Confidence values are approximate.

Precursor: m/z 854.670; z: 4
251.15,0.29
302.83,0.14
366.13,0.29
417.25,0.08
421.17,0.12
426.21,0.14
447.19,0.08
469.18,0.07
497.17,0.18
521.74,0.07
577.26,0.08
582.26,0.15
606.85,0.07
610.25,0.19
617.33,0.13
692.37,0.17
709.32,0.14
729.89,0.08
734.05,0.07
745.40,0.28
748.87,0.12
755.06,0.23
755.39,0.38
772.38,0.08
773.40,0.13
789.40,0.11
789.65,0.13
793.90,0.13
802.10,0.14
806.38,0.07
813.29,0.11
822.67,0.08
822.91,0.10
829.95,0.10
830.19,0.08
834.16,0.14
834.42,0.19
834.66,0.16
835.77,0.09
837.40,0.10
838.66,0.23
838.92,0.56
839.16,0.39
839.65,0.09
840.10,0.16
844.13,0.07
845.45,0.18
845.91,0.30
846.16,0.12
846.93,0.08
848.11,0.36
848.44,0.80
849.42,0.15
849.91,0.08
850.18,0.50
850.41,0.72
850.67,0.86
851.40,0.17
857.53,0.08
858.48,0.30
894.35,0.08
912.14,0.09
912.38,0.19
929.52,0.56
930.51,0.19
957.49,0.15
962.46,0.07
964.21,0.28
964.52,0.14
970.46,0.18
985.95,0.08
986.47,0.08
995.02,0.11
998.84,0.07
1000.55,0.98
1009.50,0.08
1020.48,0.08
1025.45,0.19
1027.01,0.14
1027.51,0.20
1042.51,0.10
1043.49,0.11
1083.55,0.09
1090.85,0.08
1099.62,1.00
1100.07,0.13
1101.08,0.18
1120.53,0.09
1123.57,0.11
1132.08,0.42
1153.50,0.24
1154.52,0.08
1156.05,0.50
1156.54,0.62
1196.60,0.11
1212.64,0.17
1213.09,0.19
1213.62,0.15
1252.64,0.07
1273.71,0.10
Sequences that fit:
- EDQSSHEVLQPLLSSSEGRPFRLGTGANM[+15.9949]EK	probable
Explained intensity: 23%
Bond coverage: 8 of 30
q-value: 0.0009
Neutral mass: 3414.651 Da
Order not fixed by the main ion series: E1-E7, S14-G18, R19-K31
Annotation:
* 577.26 = b10²⁺
* 755.06 = y21³⁺
* 813.29 = b7
* 850.18 = precursor-H2O⁴⁺
* 850.41 = precursor-NH3⁴⁺
* 850.67 = precursor-NH3⁴⁺+i
* 894.35 = b8-H2O
* 912.38 = b8
* 962.46 = b18²⁺
* 970.46 = y18²⁺
* 995.02 = y19-CH4SO²⁺
* 1025.45 = b9
* 1027.01 = y19²⁺
* 1027.51 = y19²⁺+i
* 1083.55 = y20²⁺
* 1123.57 = y21-NH3²⁺
* 1132.08 = y21²⁺
* 1153.50 = b10
* 1252.64 = y23²⁺
Probably co-isolated: YSDMIVAAIQAEKNR [z=2] - b3 366.13, b4 497.17, b5 610.25, b6 709.32, y6 745.40, y7 858.48, y8 929.52, y9 1000.55, y10 1099.62

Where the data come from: The sample was obtained from Mus musculus. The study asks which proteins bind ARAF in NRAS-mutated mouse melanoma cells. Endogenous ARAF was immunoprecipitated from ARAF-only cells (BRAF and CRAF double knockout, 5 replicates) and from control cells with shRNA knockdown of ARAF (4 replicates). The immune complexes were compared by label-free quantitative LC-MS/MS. Recorded for this sample: strain: NRAS-mutated mouse melanoma cells; material: cultured melanoma cells; medium: HAM F-12 with 10% fetal bovine serum; extract: anti-ARAF immunoprecipitation, on-bead tryptic digest. Digestion was done with trypsin. How were the spectra acquired? On Q Exactive HF-X, using HCD.